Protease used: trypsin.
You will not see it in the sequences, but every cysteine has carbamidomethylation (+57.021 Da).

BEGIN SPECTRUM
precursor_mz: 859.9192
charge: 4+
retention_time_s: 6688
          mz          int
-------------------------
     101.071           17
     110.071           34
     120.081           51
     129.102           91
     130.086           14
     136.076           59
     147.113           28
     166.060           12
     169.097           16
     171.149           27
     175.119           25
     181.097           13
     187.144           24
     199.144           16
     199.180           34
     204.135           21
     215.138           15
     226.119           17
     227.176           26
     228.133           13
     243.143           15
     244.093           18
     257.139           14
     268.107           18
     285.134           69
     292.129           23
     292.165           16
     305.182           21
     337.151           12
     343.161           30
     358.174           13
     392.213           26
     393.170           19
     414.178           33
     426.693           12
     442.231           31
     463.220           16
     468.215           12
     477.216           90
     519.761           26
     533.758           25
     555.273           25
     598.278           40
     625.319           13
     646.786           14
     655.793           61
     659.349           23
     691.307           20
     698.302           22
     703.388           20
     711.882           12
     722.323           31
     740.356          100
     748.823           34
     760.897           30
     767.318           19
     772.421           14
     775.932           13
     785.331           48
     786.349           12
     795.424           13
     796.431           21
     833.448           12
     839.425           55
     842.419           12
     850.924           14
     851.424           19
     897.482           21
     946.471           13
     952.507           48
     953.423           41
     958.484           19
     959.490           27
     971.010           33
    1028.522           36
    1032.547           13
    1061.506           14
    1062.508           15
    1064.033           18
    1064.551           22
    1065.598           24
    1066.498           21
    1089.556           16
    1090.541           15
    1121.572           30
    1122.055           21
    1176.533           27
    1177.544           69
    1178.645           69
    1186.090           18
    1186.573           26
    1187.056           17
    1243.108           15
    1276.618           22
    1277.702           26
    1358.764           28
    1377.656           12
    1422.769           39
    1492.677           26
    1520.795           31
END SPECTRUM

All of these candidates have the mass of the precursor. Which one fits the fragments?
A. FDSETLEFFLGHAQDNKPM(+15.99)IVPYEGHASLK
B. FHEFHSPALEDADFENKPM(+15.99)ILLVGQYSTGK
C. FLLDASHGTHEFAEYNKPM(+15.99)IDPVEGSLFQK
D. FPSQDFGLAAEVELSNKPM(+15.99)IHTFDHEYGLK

Select B (FHEFHSPALEDADFENKPM(+15.99)ILLVGQYSTGK). The counts of b and y ions that match are 1 for A, 31 for B, 1 for C and 3 for D.

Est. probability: 99%
Assignments:
y1	147.113
y2	204.135
y3	305.182
y4	392.213
y5	555.273
y7	740.356
y8	839.425
y9	952.507
y10	1065.598
y13	1422.769
y13++	711.882
y14++	775.932
y16++	897.482
y17++	971.010
y18++	1028.522
y19++	1064.033
y21++	1186.090
b2	285.134
b3	414.178
b5	698.302
b6	785.331
b6++	393.170
b8	953.423
b8++	477.216
b9	1066.498
b9++	533.758
b10++	598.278
b11++	655.793
b12++	691.307
b13++	748.823
b24++	1377.656
y1-H2O	129.102
y1-NH3	130.086
y13-CH4SO	1358.764
b6-H2O	767.318
b8-H2O++	468.215
b10-H2O	1177.544
b11-H2O++	646.786
a2	257.139
PA internal	169.097
IL-CO internal	199.180
IL internal	227.176
NK internal	243.143
EN internal	244.093
QY internal	292.129
Imm-Q	101.071
Imm-H	110.071
Imm-F	120.081
Imm-Y	136.076